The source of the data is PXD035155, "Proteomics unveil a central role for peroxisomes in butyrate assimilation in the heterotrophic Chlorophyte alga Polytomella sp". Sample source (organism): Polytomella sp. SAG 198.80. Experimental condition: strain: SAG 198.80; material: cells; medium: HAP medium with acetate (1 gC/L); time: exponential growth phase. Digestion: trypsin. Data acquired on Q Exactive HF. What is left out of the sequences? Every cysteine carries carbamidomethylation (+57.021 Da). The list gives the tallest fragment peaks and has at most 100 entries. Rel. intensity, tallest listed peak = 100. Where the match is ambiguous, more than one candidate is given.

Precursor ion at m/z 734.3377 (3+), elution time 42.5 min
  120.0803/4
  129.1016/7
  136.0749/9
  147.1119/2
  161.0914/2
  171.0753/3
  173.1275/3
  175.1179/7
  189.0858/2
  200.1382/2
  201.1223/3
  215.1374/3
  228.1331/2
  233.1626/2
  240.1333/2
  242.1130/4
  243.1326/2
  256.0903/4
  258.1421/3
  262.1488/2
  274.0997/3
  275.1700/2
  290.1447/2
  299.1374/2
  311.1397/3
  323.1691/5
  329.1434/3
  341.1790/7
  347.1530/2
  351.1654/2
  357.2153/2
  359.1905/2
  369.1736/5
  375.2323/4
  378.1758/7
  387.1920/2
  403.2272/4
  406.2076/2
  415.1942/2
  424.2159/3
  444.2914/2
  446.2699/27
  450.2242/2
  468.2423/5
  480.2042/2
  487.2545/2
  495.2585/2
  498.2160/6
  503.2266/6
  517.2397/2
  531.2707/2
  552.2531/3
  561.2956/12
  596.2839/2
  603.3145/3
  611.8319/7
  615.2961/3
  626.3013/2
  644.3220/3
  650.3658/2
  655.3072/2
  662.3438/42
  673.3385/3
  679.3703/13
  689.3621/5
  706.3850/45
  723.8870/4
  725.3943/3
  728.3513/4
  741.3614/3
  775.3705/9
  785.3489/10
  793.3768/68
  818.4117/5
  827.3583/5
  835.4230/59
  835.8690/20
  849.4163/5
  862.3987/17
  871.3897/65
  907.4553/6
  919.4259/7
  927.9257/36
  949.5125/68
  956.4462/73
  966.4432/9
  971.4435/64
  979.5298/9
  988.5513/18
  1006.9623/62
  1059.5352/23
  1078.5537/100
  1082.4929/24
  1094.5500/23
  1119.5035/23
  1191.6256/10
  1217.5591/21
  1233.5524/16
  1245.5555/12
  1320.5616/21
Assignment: unassigned